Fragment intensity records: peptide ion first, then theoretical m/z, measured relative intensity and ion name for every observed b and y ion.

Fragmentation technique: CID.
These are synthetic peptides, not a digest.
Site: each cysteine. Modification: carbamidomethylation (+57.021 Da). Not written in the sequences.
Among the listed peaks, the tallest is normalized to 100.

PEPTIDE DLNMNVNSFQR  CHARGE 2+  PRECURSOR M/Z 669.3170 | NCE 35
229.118 <4> "b2"
303.178 <6> "y2"
326.164 <2> "y5^2"
343.161 <21> "b3"
432.720 <1> "y7^2"
450.246 <14> "y3"
474.202 <12> "b4"
537.278 <25> "y4"
555.261 <55> "y9^2"
588.245 <10> "b5"
611.803 <4> "y10^2"
651.321 <100> "y5"
687.313 <29> "b6"
750.389 <23> "y6"
801.356 <9> "b7"
864.432 <45> "y7"
888.388 <7> "b8"
995.473 <29> "y8"
1035.456 <5> "b9"
1109.516 <7> "y9"
1163.515 <7> "b10"

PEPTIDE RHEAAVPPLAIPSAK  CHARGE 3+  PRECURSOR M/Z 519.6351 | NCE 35
153.095 <1> "y3^2"
212.109 <1> "b3^2"
218.150 <1> "y2"
247.627 <1> "b4^2"
258.163 <1> "y5^2"
283.146 <1> "b5^2"
294.167 <1> "b2"
305.182 <1> "y3"
332.680 <7> "b6^2"
381.206 <5> "b7^2"
398.750 <1> "y8^2"
402.235 <1> "y4"
423.210 <1> "b3"
429.733 <1> "b8^2"
447.276 <100> "y9^2"
486.275 <2> "b9^2"
494.247 <1> "b4"
515.319 <1> "y5"
532.329 <1> "y11^2"
565.284 <3> "b5"
578.335 <1> "b11^2"
586.356 <1> "y6"
626.862 <1> "b12^2"
632.369 <1> "y13^2"
664.353 <41> "b6"
699.440 <1> "y7"
705.896 <1> "b14^2"
761.405 <1> "b7"
796.493 <5> "y8"
858.458 <1> "b8"
893.545 <5> "y9"
971.542 <1> "b9"
992.614 <1> "y10"
1042.579 <1> "b10"
1063.651 <1> "y11"

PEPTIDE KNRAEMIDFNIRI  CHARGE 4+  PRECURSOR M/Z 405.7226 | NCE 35
122.076 <1> "b2^2"
132.102 <8> "y1"
157.433 <1> "b4^3"
200.127 <1> "b3^2"
200.447 <1> "b5^3"
201.147 <6> "y3^2"
243.145 <1> "b2"
244.127 <1> "b6^3"
258.169 <16> "y4^2"
288.203 <100> "y2"
300.167 <3> "b5^2"
320.164 <8> "b8^3"
369.187 <7> "b9^3"
389.216 <3> "y6^2"
399.246 <1> "b3"
401.287 <1> "y3"
422.229 <89> "b7^2"
459.915 <1> "y11^3"
470.283 <3> "b4"
479.742 <6> "b8^2"
496.930 <33> "b12^3"
511.279 <1> "y8^2"
515.330 <46> "y4"
553.277 <63> "b9^2"
599.326 <1> "b5"
610.298 <46> "b10^2"
611.318 <57> "y10^2"
662.398 <3> "y5"
689.369 <1> "y11^2"
730.366 <1> "b6"
746.390 <1> "y12^2"
777.425 <1> "y6"
843.451 <1> "b7"
958.477 <1> "b8"

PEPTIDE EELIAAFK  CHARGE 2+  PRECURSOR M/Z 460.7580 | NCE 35
147.113 <1> "y1"
259.092 <2> "b2"
275.173 <1> "y5^2"
294.181 <14> "y2"
331.715 <5> "y6^2"
365.218 <22> "y3"
372.177 <1> "b3"
396.237 <1> "y7^2"
436.255 <100> "y4"
485.261 <1> "b4"
549.340 <12> "y5"
556.298 <1> "b5"
627.335 <1> "b6"
662.424 <7> "y6"
774.403 <1> "b7"
791.466 <1> "y7"

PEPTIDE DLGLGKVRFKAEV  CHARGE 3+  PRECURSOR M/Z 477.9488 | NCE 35
223.634 <1> "y4^2"
292.674 <1> "b6^2"
297.168 <1> "y5^2"
375.219 <1> "y6^2"
424.753 <5> "y7^2"
488.801 <3> "y8^2"
493.793 <1> "b9^2"
517.311 <50> "y9^2"
557.840 <3> "b10^2"
573.853 <25> "y10^2"
602.364 <100> "y11^2"
657.880 <28> "b12^2"
658.906 <10> "y12^2"
683.409 <1> "b7"
749.430 <2> "y6"
839.510 <1> "b8"
848.499 <4> "y7"
976.594 <1> "y8"
986.578 <1> "b9"
1033.615 <1> "y9"
1114.673 <1> "b10"
1203.721 <1> "y11"

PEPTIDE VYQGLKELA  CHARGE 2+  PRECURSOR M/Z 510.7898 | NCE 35
203.139 <5> "y2"
230.642 <1> "y4^2"
263.139 <24> "b2"
287.184 <1> "y5^2"
332.182 <3> "y3"
345.203 <1> "b6^2"
379.724 <23> "y7^2"
391.198 <23> "b3"
409.724 <8> "b7^2"
448.219 <5> "b4"
460.277 <16> "y4"
461.256 <13> "y8^2"
466.266 <100> "b8^2"
561.303 <21> "b5"
573.361 <7> "y5"
630.382 <55> "y6"
689.398 <4> "b6"
758.441 <51> "y7"
818.441 <36> "b7"
921.504 <3> "y8"
931.525 <22> "b8"

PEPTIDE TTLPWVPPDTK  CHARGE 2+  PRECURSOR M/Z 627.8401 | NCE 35
203.103 <1> "b2"
248.160 <5> "y2"
279.150 <1> "y5^2"
316.187 <3> "b3"
328.684 <1> "y6^2"
363.187 <1> "y3"
413.239 <1> "b4"
421.724 <1> "y7^2"
460.240 <2> "y4"
470.250 <100> "y8^2"
526.792 <43> "y9^2"
557.293 <67> "y5"
577.316 <1> "y10^2"
599.319 <6> "b5"
656.361 <8> "y6"
698.387 <42> "b6"
795.440 <1> "b7"
842.441 <5> "y7"
892.493 <1> "b8"
939.493 <64> "y8"
1007.520 <3> "b9"
1052.578 <5> "y9"
1108.567 <1> "b10"
1153.625 <1> "y10"

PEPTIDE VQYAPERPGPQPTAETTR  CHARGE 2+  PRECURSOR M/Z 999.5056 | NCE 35
377.214 <16> "y3"
391.198 <11> "b3"
462.235 <4> "b4"
499.756 <1> "b9^2"
506.257 <3> "y4"
529.267 <1> "y10^2"
548.283 <1> "b10^2"
559.287 <2> "b5"
577.294 <7> "y5"
655.844 <67> "y12^2"
678.342 <2> "y6"
688.330 <2> "b6"
711.362 <2> "b13^2"
746.881 <1> "b14^2"
768.892 <18> "y14^2"
775.394 <23> "y7"
804.410 <13> "y15^2"
811.402 <1> "b15^2"
844.431 <38> "b7"
885.942 <6> "y16^2"
903.453 <1> "y8"
912.450 <1> "b17^2"
941.484 <4> "b8"
1000.506 <1> "y9"
1057.527 <7> "y10"
1095.558 <4> "b10"
1154.580 <100> "y11"
1223.617 <20> "b11"
1310.681 <2> "y12"
1320.670 <1> "b12"
1421.717 <4> "b13"
1439.724 <1> "y13"
1492.754 <3> "b14"
1536.776 <1> "y14"
1607.814 <1> "y15"
1621.797 <23> "b15"
1722.845 <2> "b16"
1770.877 <1> "y16"
1823.892 <6> "b17"

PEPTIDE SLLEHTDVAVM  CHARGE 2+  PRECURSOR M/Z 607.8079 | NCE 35
201.123 <1> "b2"
249.127 <12> "y2"
314.207 <1> "b3"
320.164 <5> "y3"
341.182 <1> "b6^2"
398.695 <1> "b7^2"
419.232 <2> "y4"
443.250 <2> "b4"
448.230 <1> "b8^2"
451.208 <1> "y8^2"
483.748 <41> "b9^2"
507.750 <2> "y9^2"
533.282 <100> "b10^2"
564.292 <2> "y10^2"
580.309 <6> "b5"
635.307 <1> "y6"
681.357 <1> "b6"
772.366 <1> "y7"
796.384 <2> "b7"
895.452 <20> "b8"
901.408 <1> "y8"
966.489 <71> "b9"
1014.492 <2> "y9"
1065.557 <46> "b10"

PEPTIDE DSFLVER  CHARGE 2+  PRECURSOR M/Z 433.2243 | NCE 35
175.119 <19> "y1"
203.066 <22> "b2"
258.661 <1> "y4^2"
304.162 <43> "y2"
332.195 <85> "y5^2"
350.135 <31> "b3"
375.711 <2> "y6^2"
403.230 <100> "y3"
463.219 <40> "b4"
516.314 <88> "y4"
562.287 <19> "b5"
663.382 <67> "y5"
691.330 <5> "b6"
750.414 <1> "y6"

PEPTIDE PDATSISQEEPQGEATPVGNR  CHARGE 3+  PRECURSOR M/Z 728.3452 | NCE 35
213.087 <2> "b2"
271.656 <11> "y5^2"
284.124 <5> "b3"
289.162 <1> "y2"
322.180 <4> "y6^2"
346.183 <8> "y3"
385.172 <5> "b4"
422.220 <2> "y8^2"
445.252 <4> "y4"
472.204 <2> "b5"
542.305 <57> "y5"
563.286 <100> "y11^2"
585.288 <33> "b6"
627.807 <15> "y12^2"
643.352 <27> "y6"
672.320 <13> "b7"
692.329 <27> "y13^2"
714.389 <29> "y7"
756.358 <10> "y14^2"
799.874 <64> "y15^2"
800.378 <64> "b8"
843.432 <7> "y8"
856.416 <4> "y16^2"
900.453 <11> "y9"
929.421 <19> "b9"
950.456 <2> "y18^2"
1028.512 <2> "y10"
1043.488 <2> "y20^2"
1058.464 <41> "b10"
1125.565 <4> "y11"
1254.607 <1> "y12"
1283.575 <6> "b12"
1340.596 <1> "b13"
1383.650 <1> "y13"
1469.639 <3> "b14"
1540.676 <1> "b15"
1641.724 <2> "b16"